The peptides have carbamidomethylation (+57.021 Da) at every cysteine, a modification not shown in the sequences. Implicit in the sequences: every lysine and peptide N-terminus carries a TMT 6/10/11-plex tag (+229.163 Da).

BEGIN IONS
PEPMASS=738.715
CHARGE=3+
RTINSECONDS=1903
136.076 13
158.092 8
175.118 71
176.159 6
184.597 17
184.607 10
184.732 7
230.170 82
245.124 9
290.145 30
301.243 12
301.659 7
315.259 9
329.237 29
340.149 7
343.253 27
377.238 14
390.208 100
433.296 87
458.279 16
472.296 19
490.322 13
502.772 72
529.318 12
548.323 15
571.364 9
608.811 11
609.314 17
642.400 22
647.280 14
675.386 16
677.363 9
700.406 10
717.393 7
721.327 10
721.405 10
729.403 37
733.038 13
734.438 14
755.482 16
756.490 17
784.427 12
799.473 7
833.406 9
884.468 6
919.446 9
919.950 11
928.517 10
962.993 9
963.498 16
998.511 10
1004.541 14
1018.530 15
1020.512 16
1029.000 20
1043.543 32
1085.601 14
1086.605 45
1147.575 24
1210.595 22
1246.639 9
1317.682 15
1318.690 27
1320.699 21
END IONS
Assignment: FISSGYNPDKPMEDR (99%)
Modified residues: only the fixed ones
Elemental formula: C92[13C]8H154N22[15N]2O30S
Intensity explained: 38%
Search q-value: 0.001
Organism: Oceanidesulfovibrio marinus
Residues the ladder does not order: S3-G5, P8-D9, P11-E13
Peak labels: {"136.076": "immonium Y", "158.092": "y1-NH3", "175.118": "y1", "230.170": "cleaved tag", "290.145": "y2", "377.238": "b1", "490.322": "b2", "502.772": "y6 2+", "608.811": "y8 2+", "609.314": "y8 2+ M+1", "647.280": "y5", "721.405": "b5", "733.038": "prec-NH3 3+", "784.427": "b10 2+", "884.468": "b6", "919.446": "y14 2+", "919.950": "y14 2+ M+1", "962.993": "b13 2+", "963.498": "b13 2+ M+1", "998.511": "b7", "1004.541": "y6", "1020.512": "b14 2+", "1210.595": "b9"}

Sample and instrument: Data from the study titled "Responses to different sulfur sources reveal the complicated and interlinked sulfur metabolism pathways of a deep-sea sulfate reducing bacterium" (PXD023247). Sample species: Oceanidesulfovibrio marinus. Experimental condition: run type: fraction series; strain: CS1; material: cells. Peptides were generated by digestion with trypsin. Setup: Q Exactive Plus, HCD.